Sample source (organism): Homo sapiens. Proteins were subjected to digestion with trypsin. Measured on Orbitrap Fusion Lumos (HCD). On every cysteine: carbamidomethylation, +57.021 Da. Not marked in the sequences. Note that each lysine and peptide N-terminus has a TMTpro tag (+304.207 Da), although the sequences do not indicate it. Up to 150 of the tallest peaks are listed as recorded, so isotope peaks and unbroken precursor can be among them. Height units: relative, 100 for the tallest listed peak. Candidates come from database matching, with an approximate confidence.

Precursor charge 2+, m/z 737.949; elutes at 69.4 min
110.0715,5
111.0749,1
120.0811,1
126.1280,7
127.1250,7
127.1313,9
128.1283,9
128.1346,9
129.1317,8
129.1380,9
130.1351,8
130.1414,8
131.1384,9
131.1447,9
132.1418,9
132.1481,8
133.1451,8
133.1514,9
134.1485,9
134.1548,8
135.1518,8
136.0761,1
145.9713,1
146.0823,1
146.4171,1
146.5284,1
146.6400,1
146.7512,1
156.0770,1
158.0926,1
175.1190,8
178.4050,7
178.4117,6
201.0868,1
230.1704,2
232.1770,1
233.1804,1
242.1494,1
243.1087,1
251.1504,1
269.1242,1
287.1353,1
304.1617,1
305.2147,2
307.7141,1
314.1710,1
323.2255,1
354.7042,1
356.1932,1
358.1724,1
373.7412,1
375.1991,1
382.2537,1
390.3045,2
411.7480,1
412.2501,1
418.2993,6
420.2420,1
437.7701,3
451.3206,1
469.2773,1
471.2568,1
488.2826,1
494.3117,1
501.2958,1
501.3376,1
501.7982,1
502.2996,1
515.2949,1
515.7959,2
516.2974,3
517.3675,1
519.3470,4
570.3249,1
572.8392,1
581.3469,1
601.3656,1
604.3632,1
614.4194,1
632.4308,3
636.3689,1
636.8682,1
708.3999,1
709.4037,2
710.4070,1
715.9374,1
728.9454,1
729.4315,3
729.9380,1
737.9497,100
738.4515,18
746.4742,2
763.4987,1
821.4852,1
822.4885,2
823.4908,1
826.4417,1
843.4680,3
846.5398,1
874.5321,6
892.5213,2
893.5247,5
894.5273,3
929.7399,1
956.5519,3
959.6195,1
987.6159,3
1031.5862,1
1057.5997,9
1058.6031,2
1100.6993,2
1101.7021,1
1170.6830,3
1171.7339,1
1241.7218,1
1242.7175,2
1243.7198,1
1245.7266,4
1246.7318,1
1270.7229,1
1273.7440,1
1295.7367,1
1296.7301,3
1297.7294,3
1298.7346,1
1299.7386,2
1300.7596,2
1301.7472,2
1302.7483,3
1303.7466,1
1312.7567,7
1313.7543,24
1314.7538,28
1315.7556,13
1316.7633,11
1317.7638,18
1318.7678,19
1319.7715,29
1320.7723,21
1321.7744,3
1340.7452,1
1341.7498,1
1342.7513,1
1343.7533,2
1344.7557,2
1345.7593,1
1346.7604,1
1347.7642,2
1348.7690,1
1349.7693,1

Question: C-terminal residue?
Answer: R = arginine.

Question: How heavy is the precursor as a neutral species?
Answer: Subtract 1.00728 from the m/z and multiply the result by 2: 1473.883 Da.

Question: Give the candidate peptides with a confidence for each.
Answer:
1) LTINQLLAER (very strong, 99%)

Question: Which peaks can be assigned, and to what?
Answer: tag reporter (126.1280), tag reporter (127.1250), tag reporter (127.1313), tag reporter (128.1283), tag reporter (128.1346), tag reporter (129.1317), tag reporter (129.1380), tag reporter (130.1351), tag reporter (130.1414), tag reporter (131.1384), tag reporter (131.1447), tag reporter (132.1418), tag reporter (132.1481), tag reporter (133.1451), tag reporter (133.1514), tag reporter (134.1485), tag reporter (134.1548), tag reporter (135.1518), y1-NH3 (158.0926), y1 (175.1190), y2-NH3 (287.1353), y2 (304.1617), cleaved tag (305.2147), internal-LAE (314.1710), internal-INQ (356.1932), y3-NH3 (358.1724), y3 (375.1991), a1 (390.3045), b1 (418.2993), internal-INQL (469.2773), y4-NH3 (471.2568), y4 (488.2826), b2-H2O (501.3376), b2 (519.3470), y5 (601.3656), b3-H2O (614.4194), b3 (632.4308), precursor-H2O²⁺ (728.9454), y6 (729.4315), precursor²⁺ (737.9497), precursor²⁺ 13C (738.4515), b4 (746.4742), y7-NH3 (826.4417), y7 (843.4680), a5 (846.5398), b5 (874.5321), y8 (956.5519), a6 (959.6195), b6 (987.6159), y9 (1057.5997), y9 13C (1058.6031), b7 (1100.6993), b7 13C (1101.7021), b8 (1171.7339)